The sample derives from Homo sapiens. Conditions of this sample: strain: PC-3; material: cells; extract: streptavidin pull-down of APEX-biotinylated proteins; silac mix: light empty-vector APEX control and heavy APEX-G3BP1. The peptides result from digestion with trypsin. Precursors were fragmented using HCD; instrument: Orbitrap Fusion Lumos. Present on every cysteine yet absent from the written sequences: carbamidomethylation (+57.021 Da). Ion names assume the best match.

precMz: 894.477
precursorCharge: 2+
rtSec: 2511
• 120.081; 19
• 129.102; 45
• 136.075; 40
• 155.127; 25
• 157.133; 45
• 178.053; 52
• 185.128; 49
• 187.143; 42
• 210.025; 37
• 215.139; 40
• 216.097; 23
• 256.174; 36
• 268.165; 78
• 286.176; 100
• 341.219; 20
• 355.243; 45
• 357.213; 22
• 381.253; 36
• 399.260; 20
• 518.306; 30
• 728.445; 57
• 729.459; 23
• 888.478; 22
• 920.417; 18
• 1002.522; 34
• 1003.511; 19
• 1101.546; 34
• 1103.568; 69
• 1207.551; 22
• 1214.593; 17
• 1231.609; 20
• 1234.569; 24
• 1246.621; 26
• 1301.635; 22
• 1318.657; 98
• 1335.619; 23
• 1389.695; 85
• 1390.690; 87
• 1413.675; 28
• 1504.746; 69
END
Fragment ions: 155.13 -> y1 | 256.17 -> y2 | 355.24 -> y3 | 518.31 -> y4 | 728.45 -> y6 | 888.48 -> y7 | 1002.52 -> y8 | 1103.57 -> y9 | 1318.66 -> y11 | 1389.70 -> y12 | 185.13 -> b2 | 286.18 -> b3 | 399.26 -> b4 | 1214.59 -> y10-NH3 | 1301.64 -> y11-NH3 | 268.17 -> b3-H2O | 381.25 -> b4-H2O | 157.13 -> a2 | 187.14 -> int IT-CO | 215.14 -> int IT | 216.10 -> int SQ | 136.08 -> imm Y | 1390.69 -> y12 13C
Match: AITIASQTNCPLYVTK[Label:13C(6)15N(2)] (confidence 99%)
Mods: a heavy SILAC label on K16
Formula: C72[13C]6H130N18[15N]2O25S
Explained intensity: 69%
Bonds covered: 12 of 15
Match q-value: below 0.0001
Source protein: Dihydropyrimidinase-related protein 3 (DPYSL3, Q14195)
Location: 239-254
Organism: Homo sapiens
Measured neutral mass: 1786.939 Da